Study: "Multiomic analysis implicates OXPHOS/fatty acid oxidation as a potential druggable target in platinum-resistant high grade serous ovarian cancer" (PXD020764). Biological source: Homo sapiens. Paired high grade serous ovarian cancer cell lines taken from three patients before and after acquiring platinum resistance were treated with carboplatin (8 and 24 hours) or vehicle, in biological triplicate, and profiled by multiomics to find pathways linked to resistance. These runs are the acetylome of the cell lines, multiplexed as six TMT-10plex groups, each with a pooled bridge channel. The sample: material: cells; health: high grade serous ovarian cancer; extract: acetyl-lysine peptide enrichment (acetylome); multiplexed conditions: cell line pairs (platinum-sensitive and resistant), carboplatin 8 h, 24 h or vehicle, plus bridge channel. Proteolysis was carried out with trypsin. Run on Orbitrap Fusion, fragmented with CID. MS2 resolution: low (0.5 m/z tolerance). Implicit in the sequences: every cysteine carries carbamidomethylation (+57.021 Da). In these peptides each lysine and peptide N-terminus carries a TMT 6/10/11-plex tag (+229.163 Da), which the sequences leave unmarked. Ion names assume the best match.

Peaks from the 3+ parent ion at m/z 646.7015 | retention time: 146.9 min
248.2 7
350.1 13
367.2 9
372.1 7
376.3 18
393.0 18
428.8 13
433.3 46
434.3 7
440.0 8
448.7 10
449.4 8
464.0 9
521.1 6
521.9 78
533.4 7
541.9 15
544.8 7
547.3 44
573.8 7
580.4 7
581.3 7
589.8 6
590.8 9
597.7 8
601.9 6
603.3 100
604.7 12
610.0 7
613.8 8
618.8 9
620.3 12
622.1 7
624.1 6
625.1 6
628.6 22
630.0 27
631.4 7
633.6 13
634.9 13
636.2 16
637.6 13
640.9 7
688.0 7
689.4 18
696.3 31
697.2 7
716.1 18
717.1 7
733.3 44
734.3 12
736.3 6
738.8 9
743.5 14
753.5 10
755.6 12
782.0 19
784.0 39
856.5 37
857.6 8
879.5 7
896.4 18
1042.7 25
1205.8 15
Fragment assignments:
y1	376.3
y2	433.3
y3	547.3
y4	733.3
y4++	367.2
y5	896.4
y5++	448.7
y6++	541.9
b5	743.5
b6	856.5
b6++	428.8
b7	1042.7
b7++	521.9
b8	1205.8
b8++	603.3
b9++	696.3
b11++	782.0
y5-NH3	879.5
precursor-H2O+++	640.9
y2 M+1	434.3
y4 M+1	734.3
b6 M+1	857.6
Top hit: DATLLLWYWNGK
Confidence: confident, 99%
Modifications: only the fixed ones
Calculated mass: 1937.0817 Da
Explained intensity: 56%
Cleavages seen: 7 of 11